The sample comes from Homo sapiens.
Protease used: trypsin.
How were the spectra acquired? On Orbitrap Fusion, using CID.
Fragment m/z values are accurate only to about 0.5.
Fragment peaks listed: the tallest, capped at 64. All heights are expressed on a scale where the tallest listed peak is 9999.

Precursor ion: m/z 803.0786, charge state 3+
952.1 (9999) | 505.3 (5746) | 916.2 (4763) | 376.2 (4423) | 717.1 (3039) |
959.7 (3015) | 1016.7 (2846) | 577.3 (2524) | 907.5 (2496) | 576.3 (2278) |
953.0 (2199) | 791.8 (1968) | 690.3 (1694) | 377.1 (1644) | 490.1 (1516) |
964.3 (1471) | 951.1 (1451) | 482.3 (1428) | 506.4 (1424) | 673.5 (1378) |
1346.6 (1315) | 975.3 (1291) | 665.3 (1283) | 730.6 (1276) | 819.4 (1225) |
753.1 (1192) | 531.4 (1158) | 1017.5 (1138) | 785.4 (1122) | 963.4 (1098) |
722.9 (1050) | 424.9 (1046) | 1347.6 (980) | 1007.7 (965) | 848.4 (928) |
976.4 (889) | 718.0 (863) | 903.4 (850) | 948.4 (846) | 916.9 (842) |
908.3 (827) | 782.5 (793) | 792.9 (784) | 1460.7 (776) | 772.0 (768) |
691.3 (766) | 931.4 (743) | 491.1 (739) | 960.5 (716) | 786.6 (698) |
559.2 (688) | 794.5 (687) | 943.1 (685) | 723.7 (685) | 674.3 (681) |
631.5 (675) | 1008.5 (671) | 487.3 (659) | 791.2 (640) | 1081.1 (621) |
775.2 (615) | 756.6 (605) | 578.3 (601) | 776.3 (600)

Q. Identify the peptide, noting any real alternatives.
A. TQFLSPTQNESLLEENAEK(tmt)
Match confidence: firm, 99%

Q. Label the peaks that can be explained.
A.
* 376.2 = y1
* 505.3 = y2
* 576.3 = y3
* 690.3 = y4
* 819.4 = y5
* 948.4 = y6
* 531.4 = y7^2
* 631.5 = y9^2
* 753.1 = y11^2
* 916.2 = y14^2
* 959.7 = y15^2
* 490.1 = b4
* 577.3 = b5
* 775.2 = b7
* 903.4 = b8
* 1346.6 = b12
* 730.6 = b13^2
* 916.9 = b16^2
* 952.1 = b17^2
* 1016.7 = b18^2
* 487.3 = y2-18
* 931.4 = y6-17
* 943.1 = b17-18^2
* 506.4 = y2 13C
* 578.3 = b5 13C
* 691.3 = y4 13C
* 1347.6 = b12 13C